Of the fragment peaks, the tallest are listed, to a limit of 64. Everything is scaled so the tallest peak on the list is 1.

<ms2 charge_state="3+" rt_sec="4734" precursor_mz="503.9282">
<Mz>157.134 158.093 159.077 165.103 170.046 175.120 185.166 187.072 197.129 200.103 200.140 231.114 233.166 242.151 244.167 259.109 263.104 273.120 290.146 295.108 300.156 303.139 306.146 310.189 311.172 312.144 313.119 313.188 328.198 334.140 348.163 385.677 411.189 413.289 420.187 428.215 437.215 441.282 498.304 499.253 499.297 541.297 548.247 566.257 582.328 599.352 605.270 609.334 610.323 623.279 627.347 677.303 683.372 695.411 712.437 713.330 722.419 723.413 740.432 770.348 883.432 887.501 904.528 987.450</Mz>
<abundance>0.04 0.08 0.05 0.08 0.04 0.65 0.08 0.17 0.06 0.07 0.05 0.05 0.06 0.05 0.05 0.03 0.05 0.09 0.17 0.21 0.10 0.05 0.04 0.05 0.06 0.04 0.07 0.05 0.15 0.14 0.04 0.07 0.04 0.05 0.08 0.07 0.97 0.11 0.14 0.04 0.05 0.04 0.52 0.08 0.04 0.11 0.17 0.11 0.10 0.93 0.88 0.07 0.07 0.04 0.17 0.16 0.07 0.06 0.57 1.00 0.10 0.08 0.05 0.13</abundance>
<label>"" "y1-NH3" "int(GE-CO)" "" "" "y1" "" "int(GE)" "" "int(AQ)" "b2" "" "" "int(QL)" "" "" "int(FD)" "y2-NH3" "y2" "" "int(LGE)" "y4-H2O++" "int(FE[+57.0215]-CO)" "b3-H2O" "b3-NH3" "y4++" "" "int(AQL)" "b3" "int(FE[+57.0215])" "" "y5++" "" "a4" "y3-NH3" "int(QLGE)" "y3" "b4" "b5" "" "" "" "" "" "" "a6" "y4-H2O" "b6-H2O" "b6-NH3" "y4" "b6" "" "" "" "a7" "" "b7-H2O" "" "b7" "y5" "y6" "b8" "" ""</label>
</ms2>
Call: KAQLGEIFE[+57.0215]FDR
Assignment confidence: probable, 90%
Modified residues: carbamidomethylation on E9
Formula: C68H104N18O21
Matched intensity: 78%
Taxon: Chlamydomonas reinhardtii
Order taken from the database: K1-A2

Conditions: The origin of the sample is Chlamydomonas reinhardtii. Mildly lysed cells crosslinked with DMTMM, thylakoids purified and separated by BN-PAGE; LHL4 bands excised, re-crosslinked, in-gel digested; 180 min LC gradient, Orbitrap Exploris 480, stepped HCD, charge 3-8. Proteolysis: trypsin. Measurements were performed with Orbitrap Exploris 480 as the instrument.